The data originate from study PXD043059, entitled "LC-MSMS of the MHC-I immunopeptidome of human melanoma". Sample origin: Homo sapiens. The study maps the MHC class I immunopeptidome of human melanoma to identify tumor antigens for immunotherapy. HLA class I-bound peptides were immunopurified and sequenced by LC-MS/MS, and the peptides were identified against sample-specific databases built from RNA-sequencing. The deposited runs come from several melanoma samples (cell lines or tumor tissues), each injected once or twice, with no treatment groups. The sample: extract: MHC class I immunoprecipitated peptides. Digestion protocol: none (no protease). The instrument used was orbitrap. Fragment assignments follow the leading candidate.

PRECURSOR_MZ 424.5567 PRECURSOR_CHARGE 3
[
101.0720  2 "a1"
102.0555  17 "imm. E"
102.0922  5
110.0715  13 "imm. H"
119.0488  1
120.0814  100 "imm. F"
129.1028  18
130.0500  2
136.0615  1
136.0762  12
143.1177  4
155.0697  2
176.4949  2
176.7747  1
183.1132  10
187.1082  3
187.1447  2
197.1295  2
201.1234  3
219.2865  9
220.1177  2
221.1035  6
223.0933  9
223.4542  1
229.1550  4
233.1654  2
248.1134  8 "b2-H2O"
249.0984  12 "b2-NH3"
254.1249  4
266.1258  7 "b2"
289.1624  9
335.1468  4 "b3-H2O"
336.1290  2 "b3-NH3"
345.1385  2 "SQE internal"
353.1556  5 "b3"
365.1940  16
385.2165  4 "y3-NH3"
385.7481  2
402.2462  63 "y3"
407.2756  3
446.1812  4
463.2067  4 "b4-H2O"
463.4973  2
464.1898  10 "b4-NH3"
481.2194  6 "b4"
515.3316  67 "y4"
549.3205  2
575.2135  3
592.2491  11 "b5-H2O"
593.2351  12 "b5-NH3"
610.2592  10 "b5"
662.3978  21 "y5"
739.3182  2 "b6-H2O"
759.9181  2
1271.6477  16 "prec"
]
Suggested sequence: QHSQEFINRL
Match confidence: 0.99
Close rivals: none found
PTMs: none
Theoretical neutral mass: 1270.6418 Da
Intensity explained: 73%
Bond coverage: 6 of 9
Source protein: tRNA methyltransferase 10 homolog C (TRMT10C, Q7L0Y3)